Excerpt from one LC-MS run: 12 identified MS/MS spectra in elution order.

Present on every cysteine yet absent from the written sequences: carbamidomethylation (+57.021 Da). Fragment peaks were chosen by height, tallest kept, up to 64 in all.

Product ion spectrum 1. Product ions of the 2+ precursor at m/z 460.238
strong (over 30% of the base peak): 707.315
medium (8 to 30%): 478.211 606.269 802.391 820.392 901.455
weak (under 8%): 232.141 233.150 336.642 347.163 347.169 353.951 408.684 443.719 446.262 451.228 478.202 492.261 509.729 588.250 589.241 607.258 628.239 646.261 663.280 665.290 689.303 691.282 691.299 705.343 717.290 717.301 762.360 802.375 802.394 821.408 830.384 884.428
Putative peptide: VITAGCGNK
Confidence in the match: 98%
Not ruled out: nothing close
Calculated mass: 918.4593 Da
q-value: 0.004
Annotated peaks: y4+ = 478.211; y6+ = 606.269; y7+ = 707.315; y8+ = 820.392; y6-NH3+ = 589.241; y7-H2O+ = 689.303; y8-H2O+ = 802.391; prec-H2O++ = 451.228

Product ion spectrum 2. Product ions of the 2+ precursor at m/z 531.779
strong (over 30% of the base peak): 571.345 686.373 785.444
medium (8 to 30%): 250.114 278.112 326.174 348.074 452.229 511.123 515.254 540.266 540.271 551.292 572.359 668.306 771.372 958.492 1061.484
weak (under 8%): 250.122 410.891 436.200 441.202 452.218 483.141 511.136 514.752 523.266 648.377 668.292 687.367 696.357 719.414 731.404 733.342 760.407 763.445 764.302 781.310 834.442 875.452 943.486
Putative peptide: NYVDPDIVK
Confidence in the match: 90%
Not ruled out: nothing close
Calculated mass: 1061.5393 Da
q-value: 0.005
Annotated peaks: y5+ = 571.345; y6+ = 686.373; y7+ = 785.444; b2+ = 278.112; a2+ = 250.122; prec-NH3++ = 523.266; internal PDI = 326.174

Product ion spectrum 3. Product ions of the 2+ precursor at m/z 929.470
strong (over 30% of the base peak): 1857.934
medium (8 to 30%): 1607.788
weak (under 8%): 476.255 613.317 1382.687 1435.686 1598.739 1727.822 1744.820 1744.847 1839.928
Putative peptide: LHPQHPNVDYAYYLK
Confidence in the match: 90%
Not ruled out: nothing close
Calculated mass: 1856.9210 Da
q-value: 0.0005
Annotated peaks: y11+ = 1382.687; y13+ = 1607.788; y14+ = 1744.847; b4+ = 476.255; b5+ = 613.317; b12+ = 1435.686; b13+ = 1598.739; y14-NH3+ = 1727.822; prec+ = 1857.934

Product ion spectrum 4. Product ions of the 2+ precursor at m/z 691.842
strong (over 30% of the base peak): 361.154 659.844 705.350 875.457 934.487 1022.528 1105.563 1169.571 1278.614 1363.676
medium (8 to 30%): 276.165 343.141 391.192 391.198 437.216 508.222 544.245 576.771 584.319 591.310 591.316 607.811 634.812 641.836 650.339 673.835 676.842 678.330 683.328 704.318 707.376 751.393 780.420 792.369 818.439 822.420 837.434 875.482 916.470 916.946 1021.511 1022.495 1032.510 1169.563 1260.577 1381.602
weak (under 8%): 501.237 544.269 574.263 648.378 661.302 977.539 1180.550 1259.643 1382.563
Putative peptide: NVM(ox)FGINTVDTR
Confidence in the match: 99%
Not ruled out: nothing close
Calculated mass: 1381.6660 Da
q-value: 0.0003
Annotated peaks: y2+ = 276.165; y3+ = 391.192; y5+ = 591.310; y6+ = 705.350; y7+ = 818.439; y8+ = 875.457; y9+ = 1022.528; y10+ = 1169.563; y11++ = 634.812; b3+ = 361.154; b4+ = 508.222; b6+ = 678.330; b7+ = 792.369; y10-CH4SO+ = 1105.563; y10-NH3++ = 576.771; b3-H2O+ = 343.141; b6-NH3+ = 661.302; prec-CH4SO++ = 659.844; prec-NH3++ = 683.328

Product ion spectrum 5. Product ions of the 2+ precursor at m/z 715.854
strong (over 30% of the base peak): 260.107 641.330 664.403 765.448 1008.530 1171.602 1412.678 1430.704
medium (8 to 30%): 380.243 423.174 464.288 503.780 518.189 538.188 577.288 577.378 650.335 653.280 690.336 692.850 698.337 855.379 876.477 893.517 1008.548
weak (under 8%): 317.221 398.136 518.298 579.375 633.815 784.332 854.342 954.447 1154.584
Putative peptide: MQYDQTSLFVAK
Confidence in the match: 99%
Not ruled out: nothing close
Calculated mass: 1429.6912 Da
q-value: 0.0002
Annotated peaks: y3+ = 317.221; y4+ = 464.288; y5+ = 577.378; y6+ = 664.403; y7+ = 765.448; y8+ = 893.517; y9+ = 1008.530; y10+ = 1171.602; y11++ = 650.335; b2+ = 260.107; b3+ = 423.174; b4+ = 538.188; b7+ = 854.342; y8-NH3+ = 876.477; y10-NH3+ = 1154.584; y10-H2O++ = 577.288; y11-H2O++ = 641.330; prec+ = 1430.704

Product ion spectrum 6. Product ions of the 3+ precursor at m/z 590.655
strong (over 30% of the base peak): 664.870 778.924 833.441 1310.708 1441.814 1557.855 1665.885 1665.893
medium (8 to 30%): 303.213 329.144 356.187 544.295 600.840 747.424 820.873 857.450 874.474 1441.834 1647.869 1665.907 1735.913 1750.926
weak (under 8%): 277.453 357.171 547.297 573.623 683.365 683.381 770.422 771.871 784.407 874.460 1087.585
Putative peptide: NVDLQLNVQNLTDKR
Confidence in the match: 99%
Not ruled out: nothing close
Calculated mass: 1768.9432 Da
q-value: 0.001
Annotated peaks: y2+ = 303.213; y7+ = 874.474; y9+ = 1087.585; y9++ = 544.295; y10++ = 600.840; y11++ = 664.870; y12+ = 1441.814; y13++ = 778.924; b3+ = 329.144; b6+ = 683.365; y7-NH3+ = 857.450; y11-H2O+ = 1310.708; y13-NH3++ = 770.422

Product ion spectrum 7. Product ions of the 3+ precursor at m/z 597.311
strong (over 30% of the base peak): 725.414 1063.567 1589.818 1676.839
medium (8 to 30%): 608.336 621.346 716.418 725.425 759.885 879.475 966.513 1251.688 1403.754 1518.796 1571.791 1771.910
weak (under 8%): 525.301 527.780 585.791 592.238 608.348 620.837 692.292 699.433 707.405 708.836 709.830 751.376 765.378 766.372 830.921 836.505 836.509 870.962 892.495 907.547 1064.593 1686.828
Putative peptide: LSADYGEFAHNLLLAR
Confidence in the match: 90%
Not ruled out: nothing close
Calculated mass: 1788.9159 Da
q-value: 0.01
Annotated peaks: y7+ = 836.509; y8+ = 907.547; y11++ = 620.837; y12+ = 1403.754; y13+ = 1518.796; y13++ = 759.885; y14+ = 1589.818; y15+ = 1676.839; y13-NH3++ = 751.376; y14-H2O+ = 1571.791

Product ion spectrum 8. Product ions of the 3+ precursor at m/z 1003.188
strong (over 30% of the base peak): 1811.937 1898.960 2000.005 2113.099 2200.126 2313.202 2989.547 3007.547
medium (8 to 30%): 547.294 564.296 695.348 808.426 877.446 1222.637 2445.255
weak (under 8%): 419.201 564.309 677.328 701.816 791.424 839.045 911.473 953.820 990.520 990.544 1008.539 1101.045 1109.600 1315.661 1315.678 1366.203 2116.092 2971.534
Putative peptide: IYTSVMLSLTSPNPEEQGTSGITNALRK
Confidence in the match: 90%
Not ruled out: nothing close
Calculated mass: 3006.5332 Da
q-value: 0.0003
Annotated peaks: y17+ = 1811.937; y18+ = 1898.960; y19+ = 2000.005; y20+ = 2113.099; y21+ = 2200.126; y22+ = 2313.202; y23++ = 1222.637; y25++ = 1315.678; y26++ = 1366.203; b5+ = 564.309; b6+ = 695.348; b7+ = 808.426; b9+ = 1008.539; b10+ = 1109.600; b6-H2O+ = 677.328; b8-H2O+ = 877.446; b9-H2O+ = 990.544; prec+ = 3007.547

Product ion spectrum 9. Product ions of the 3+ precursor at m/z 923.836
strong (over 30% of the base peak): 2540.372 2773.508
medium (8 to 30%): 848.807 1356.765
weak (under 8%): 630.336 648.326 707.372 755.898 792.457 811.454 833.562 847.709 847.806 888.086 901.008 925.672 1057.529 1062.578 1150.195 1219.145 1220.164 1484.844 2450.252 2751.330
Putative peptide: LDPYRPLDSEVKPVTIQAVSLDWK
Confidence in the match: 90%
Not ruled out: nothing close
Calculated mass: 2768.4749 Da
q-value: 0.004
Annotated peaks: y5+ = 648.326; y12+ = 1356.765; y13+ = 1484.844; y14++ = 792.457; b9+ = 1057.529; b12++ = 707.372; b13++ = 755.898; b22++ = 1219.145

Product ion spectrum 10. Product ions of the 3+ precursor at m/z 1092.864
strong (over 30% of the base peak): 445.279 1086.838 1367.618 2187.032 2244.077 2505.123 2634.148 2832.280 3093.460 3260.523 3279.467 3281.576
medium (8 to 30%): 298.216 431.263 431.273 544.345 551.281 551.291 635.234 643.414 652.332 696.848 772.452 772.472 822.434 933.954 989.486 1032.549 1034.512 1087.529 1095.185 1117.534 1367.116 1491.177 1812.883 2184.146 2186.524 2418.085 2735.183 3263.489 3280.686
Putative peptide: IALFVVESDDPDYYEKPFNPDGITPGSYK
Confidence in the match: 90%
Not ruled out: nothing close
Calculated mass: 3275.5550 Da
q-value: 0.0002
Annotated peaks: y5+ = 551.281; y6+ = 652.332; y8+ = 822.434; y10+ = 1034.512; y13++ = 696.848; y16+ = 1812.883; y21+ = 2418.085; y22+ = 2505.123; y23+ = 2634.148; y24++ = 1367.116; y25+ = 2832.280; b3+ = 298.216; b4+ = 445.279; b5+ = 544.345; b6+ = 643.414; b7+ = 772.452; b16-H2O++ = 933.954; prec-H2O+++ = 1086.838; internal ALFV = 431.263; y24++ iso1 = 1367.618

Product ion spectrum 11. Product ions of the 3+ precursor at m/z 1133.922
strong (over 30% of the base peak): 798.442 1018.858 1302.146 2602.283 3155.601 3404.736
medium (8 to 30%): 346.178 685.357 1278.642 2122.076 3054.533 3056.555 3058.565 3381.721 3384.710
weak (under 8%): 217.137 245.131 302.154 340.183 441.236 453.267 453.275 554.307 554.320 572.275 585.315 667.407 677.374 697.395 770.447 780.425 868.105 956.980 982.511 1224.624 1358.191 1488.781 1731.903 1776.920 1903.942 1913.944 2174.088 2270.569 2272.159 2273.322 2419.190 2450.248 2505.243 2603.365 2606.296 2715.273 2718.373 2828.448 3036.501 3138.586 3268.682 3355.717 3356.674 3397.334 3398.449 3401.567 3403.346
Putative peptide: MITPELIPSPFAAQGDKDPIPQTSSTGFANLR
Confidence in the match: 90%
Not ruled out: nothing close
Calculated mass: 3398.7180 Da
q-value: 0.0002
Annotated peaks: y6+ = 677.374; y12+ = 1278.642; y14+ = 1488.781; y16+ = 1731.903; y18+ = 1903.942; y21+ = 2174.088; y24+ = 2505.243; y25+ = 2602.283; y26++ = 1358.191; y27+ = 2828.448; y29+ = 3054.533; y29+++ = 1018.858; y30+ = 3155.601; y31+ = 3268.682; b2+ = 245.131; b3+ = 346.178; b5+ = 572.275; b6+ = 685.357; b7+ = 798.442; b20+ = 2122.076; b23++ = 1224.624; y30-NH3+ = 3138.586; b7-H2O+ = 780.425; a2+ = 217.137; a7+ = 770.447; internal PEL = 340.183; internal ITPE = 441.236; internal PELI = 453.267

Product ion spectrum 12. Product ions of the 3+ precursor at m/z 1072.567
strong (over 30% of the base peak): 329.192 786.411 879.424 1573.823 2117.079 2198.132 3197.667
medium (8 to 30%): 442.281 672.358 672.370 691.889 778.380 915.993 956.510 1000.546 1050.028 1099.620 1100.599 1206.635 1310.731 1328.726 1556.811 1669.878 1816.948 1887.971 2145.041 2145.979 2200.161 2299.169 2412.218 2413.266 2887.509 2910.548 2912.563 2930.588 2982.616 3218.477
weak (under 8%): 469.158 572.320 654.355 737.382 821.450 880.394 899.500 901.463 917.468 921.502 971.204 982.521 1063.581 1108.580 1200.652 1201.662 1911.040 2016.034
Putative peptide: SEAPPPAQTPEVGIVTLEAQTVTLNTELPGR
Confidence in the match: 90%
Not ruled out: nothing close
Calculated mass: 3214.6721 Da
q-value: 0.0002
Annotated peaks: y3+ = 329.192; y4+ = 442.281; y6+ = 672.370; y7+ = 786.411; y8+ = 899.500; y9+ = 1000.546; y10+ = 1099.620; y11+ = 1200.652; y12+ = 1328.726; y15++ = 821.450; y17++ = 921.502; b8+ = 778.380; b9+ = 879.424; b18+ = 1816.948; b19+ = 1887.971; b20+ = 2016.034; b21+ = 2117.079; b28+ = 2887.509; y6-H2O+ = 654.355; y9-H2O+ = 982.521; y12-H2O+ = 1310.731; y28-H2O+ = 2910.548; y29-NH3+ = 2982.616; b16-H2O+ = 1556.811; b17-H2O+ = 1669.878; b22-H2O+ = 2198.132; b23-H2O+ = 2299.169; b24-NH3+ = 2413.266; y11+ iso1 = 1201.662

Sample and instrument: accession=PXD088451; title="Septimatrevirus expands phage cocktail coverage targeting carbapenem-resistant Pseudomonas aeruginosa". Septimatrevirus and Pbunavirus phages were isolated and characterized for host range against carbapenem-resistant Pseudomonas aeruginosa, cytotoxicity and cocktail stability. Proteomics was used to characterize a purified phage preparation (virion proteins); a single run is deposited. The proteins underwent trypsin digestion. Run on timsTOF HT.